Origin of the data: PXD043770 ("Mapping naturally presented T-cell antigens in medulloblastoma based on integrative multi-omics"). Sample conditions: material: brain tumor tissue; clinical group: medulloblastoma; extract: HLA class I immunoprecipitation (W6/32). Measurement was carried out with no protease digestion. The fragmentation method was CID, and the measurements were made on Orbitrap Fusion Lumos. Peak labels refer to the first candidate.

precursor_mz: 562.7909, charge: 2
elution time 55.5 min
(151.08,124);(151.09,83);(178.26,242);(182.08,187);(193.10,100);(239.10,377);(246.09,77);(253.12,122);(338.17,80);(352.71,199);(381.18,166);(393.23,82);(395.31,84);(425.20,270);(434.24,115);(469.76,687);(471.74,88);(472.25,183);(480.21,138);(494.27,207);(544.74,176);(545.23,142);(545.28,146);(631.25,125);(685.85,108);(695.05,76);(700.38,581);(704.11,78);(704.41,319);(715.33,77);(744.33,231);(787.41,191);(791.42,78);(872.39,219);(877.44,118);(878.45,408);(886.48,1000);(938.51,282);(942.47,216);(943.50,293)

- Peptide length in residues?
  It has 10 residues.

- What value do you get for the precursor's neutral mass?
  Neutral mass = 2 × (m/z − 1.00728) = 1123.567 Da.

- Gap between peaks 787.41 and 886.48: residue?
  The two peaks differ by 99.07; this matches valine (V), residue mass 99.07.

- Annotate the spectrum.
  182.08 y1, 239.10 y2, 338.17 y3, 425.20 y4, 938.51 y8, 469.76 y8(2+), 700.38 b6, 787.41 b7, 886.48 b8, 943.50 b9, 472.25 b9(2+)

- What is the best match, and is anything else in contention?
  * GEPRFISVGY, probability 99%